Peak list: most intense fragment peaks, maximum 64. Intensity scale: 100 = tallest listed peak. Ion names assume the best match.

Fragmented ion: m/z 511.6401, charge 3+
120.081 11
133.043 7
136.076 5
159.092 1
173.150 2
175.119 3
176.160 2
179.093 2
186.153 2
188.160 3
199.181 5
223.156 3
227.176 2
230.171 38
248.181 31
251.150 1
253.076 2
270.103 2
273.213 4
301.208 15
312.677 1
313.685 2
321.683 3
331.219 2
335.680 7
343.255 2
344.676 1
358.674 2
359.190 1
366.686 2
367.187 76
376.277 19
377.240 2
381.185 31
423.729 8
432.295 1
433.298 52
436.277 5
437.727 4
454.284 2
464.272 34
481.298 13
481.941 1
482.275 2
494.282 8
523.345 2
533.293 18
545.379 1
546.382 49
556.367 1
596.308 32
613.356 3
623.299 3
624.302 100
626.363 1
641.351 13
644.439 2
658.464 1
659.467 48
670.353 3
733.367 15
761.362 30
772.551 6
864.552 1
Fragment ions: 133.043: Imm-C(cam) | 136.076: Imm-Y | 199.181: internal-IL-CO | 223.156: internal-HI-CO | 227.176: internal-IL | 230.171: intact tag | 251.150: internal-HI | 273.213: a1 | 301.208: b1 | 376.277: y1 | 381.185: b4^2 | 433.298: y2 | 436.277: a2 | 437.727: b5^2 | 464.272: b2 | 546.382: y3 | 596.308: a3 | 624.302: b3 | 659.467: y4 | 733.367: a4 | 761.362: b4 | 772.551: y5
ID: (+229.16)-AYC(+57.02)HILLGK(+229.16) [confident]
Modified residues: a TMT 6/10/11-plex tag on the N-terminus, carbamidomethylation on C3 and a TMT 6/10/11-plex tag on K9
Elemental formula: C65[13C]8H119N15[15N]2O16S
Matched intensity: 67%
Neutral mass: 1531.898 Da
Order taken from the database: none

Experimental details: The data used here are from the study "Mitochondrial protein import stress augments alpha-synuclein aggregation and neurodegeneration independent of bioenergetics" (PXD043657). Species: Mus musculus. The sample: material: spinal cord, Triton X-100 insoluble fraction; extract: 0.5% Triton X-100 insoluble fraction. The proteins underwent trypsin digestion. These spectra were measured on Orbitrap Fusion Lumos.